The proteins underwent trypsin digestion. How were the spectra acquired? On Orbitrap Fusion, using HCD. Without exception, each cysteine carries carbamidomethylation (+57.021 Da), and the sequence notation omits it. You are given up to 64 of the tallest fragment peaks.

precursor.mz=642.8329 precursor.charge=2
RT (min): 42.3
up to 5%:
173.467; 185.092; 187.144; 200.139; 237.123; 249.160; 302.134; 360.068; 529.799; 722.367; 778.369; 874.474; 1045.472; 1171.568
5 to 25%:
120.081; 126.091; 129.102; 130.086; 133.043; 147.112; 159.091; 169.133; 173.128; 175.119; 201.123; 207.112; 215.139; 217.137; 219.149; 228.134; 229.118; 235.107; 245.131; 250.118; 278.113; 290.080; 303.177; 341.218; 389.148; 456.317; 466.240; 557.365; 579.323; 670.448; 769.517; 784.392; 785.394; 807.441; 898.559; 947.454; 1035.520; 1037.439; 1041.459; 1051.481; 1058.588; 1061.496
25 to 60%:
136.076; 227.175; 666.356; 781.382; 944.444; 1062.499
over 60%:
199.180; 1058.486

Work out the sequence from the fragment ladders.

A precursor at m/z 642.8329 with charge 2+ means a neutral mass of 1283.651 Da.

Take water plus a proton (19.018) as the start and read the y series from the C-terminus:
y1 175.119: +156.101 = R
y2 303.177: +128.058 = Q
y3 466.240: +163.063 = Y
y4 579.323: +113.083 = L/I
y5 666.356: +87.033 = S
y6 781.382: +115.026 = D
y7 944.444: +163.062 = Y
y8 1058.486: +114.042 = N
y9 1171.568: +113.082 = L/I
From the last y ion up to MH+: 113.09 = L/I

b series, read from the N-terminus, beginning at a proton (1.007):
b2 227.175: +226.168 = a mass that would fit L/I + L/I
b3 341.218: +114.043 = N

The match is LINYDSLYQR (calculated mass 1283.651 Da). The mass differences alone cannot distinguish L from I.

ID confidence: very strong, 99%
Matched peaks: 136.076 Y immonium, 173.128 internal-SL-CO, 175.119 y(1), 199.180 a(2), 200.139 internal-IN-CO, 201.123 internal-SL, 227.175 b(2), 228.134 internal-IN, 250.118 internal-NY-CO, 278.113 internal-NY, 303.177 y(2), 341.218 b(3), 466.240 y(3), 579.323 y(4), 666.356 y(5), 781.382 y(6), 944.444 y(7), 1041.459 y(8)-NH3, 1058.486 y(8), 1171.568 y(9)